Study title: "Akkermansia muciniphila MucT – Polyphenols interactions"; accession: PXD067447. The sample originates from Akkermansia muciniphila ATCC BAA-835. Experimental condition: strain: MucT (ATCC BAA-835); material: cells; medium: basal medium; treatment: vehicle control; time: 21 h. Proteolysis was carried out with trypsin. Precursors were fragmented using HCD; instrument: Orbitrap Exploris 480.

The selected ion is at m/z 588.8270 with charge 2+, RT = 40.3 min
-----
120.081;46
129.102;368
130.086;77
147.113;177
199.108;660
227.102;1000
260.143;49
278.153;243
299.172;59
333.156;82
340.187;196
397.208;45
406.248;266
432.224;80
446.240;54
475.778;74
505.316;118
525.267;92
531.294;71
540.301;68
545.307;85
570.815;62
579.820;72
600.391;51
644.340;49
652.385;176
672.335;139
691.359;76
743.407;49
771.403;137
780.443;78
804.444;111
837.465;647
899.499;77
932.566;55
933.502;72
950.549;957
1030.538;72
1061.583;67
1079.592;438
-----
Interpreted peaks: 147.113 -> y1, 278.153 -> y2, 406.248 -> y3, 505.316 -> y4, 652.385 -> y5, 780.443 -> y6, 837.465 -> y7, 950.549 -> y8, 475.778 -> y8²⁺, 1079.592 -> y9, 540.301 -> y9²⁺, 227.102 -> b2, 340.187 -> b3, 397.208 -> b4, 525.267 -> b5, 672.335 -> b6, 771.403 -> b7, 899.499 -> b8, 1030.538 -> b9, 129.102 -> y1-H2O, 130.086 -> y1-NH3, 260.143 -> y2-H2O, 1061.583 -> y9-H2O, 531.294 -> y9-H2O²⁺, 199.108 -> a2, 644.340 -> a6, 743.407 -> a7, 579.820 -> precursor-H2O²⁺, 299.172 -> LGQ internal, 333.156 -> GQF internal, 432.224 -> GQFV internal, 446.240 -> LGQF internal, 120.081 -> F immonium
Ranking: {"PELGQFVKMK": "almost certain"}
PTMs: none; Chemical formula: C54H89N13O14S; Theoretical neutral mass: 1175.6373 Da; Mass error: +1.9 ppm; Matched intensity: 93%; Backbone bonds with an ion: 9 of 9; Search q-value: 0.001; Source protein: Large ribosomal subunit protein bL28 (rpmB, B2URC9); Protein positions: 54-63; Taxon: Akkermansia muciniphila; Precursor neutral mass: 1175.639 Da; Termini: one end was not made by the enzyme